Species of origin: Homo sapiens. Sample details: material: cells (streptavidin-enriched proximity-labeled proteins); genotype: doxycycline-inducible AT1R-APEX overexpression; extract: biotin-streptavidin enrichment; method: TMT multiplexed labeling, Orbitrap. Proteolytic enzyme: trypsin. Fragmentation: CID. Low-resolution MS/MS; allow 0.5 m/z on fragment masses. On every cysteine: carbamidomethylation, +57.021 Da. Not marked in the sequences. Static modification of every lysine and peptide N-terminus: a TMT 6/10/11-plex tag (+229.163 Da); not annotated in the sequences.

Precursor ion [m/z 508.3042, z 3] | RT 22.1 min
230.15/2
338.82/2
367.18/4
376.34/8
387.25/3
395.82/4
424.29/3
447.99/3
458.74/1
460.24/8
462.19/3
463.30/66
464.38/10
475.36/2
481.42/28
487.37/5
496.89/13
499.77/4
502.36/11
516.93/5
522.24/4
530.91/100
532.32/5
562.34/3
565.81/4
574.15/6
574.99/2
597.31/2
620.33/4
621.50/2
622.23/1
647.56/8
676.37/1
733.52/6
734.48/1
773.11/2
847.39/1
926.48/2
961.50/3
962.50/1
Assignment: YQVINNVSK
How sure: 99%
PTMs: only the fixed ones; Precursor error: -0.9 ppm; Share of listed intensity explained: 72%; Bonds covered: 6 of 8; Observed mass: 1521.891 Da
Peak assignments: 376.34 = y1+, 463.30 = y2+, 562.34 = y3+, 676.37 = y4+, 338.82 = y4++, 395.82 = y5++, 620.33 = b3+, 733.52 = b4+, 367.18 = b4++, 847.39 = b5+, 424.29 = b5++, 961.50 = b6+, 481.42 = b6++, 530.91 = b7++, 464.38 = y2+ isotope, 621.50 = b3+ isotope, 734.48 = b4+ isotope, 962.50 = b6+ isotope